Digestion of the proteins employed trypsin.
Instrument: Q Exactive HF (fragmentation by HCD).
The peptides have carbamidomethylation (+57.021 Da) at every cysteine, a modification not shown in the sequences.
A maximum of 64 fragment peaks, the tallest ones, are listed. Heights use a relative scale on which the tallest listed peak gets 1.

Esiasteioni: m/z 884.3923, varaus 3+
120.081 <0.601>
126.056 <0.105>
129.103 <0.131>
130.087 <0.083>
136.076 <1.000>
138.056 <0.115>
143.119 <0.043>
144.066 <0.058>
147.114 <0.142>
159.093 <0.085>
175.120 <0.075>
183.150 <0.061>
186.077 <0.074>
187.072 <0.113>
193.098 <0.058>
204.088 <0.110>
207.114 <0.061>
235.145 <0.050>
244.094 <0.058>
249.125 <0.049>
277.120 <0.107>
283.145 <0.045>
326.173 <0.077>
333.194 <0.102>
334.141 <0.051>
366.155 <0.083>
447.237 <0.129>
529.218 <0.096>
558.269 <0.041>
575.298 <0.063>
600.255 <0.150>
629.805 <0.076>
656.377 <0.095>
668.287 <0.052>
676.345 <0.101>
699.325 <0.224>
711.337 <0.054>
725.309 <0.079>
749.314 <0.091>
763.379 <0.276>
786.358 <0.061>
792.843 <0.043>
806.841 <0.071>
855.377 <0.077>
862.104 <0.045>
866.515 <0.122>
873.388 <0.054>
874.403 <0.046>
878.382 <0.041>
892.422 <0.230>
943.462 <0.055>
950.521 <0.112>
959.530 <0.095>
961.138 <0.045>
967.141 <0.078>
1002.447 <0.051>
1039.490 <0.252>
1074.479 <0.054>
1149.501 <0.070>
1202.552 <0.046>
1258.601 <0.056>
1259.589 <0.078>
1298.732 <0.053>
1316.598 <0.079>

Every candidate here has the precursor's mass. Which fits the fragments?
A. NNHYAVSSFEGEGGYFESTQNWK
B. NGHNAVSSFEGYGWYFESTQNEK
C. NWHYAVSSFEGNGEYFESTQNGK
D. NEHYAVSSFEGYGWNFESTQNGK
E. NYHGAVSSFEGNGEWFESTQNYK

NNHYAVSSFEGEGGYFESTQNWK, choice A.

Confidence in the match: 99%
Peak labels: 147.114 y1; 333.194 y2; 447.237 y3; 575.298 y4; 676.345 y5; 763.379 y6; 892.422 y7; 1039.490 y8; 1202.552 y9; 1316.598 y11; 366.155 b3; 529.218 b4; 600.255 b5; 699.325 b6; 786.358 b7; 873.388 b8; 1149.501 b10; 668.287 b12++; 725.309 b14++; 806.841 b15++; 129.103 y1-H2O; 130.087 y1-NH3; 558.269 y4-NH3; 874.403 y7-H2O; 855.377 b8-H2O; 1002.447 b9-H2O; 878.382 precursor-H2O+++; 187.072 internal-EG; 244.094 internal-GEG; 249.125 internal-FE-CO; 277.120 internal-FE; 334.141 internal-FEG; 120.081 imm. F; 136.076 imm. Y; 159.093 imm. W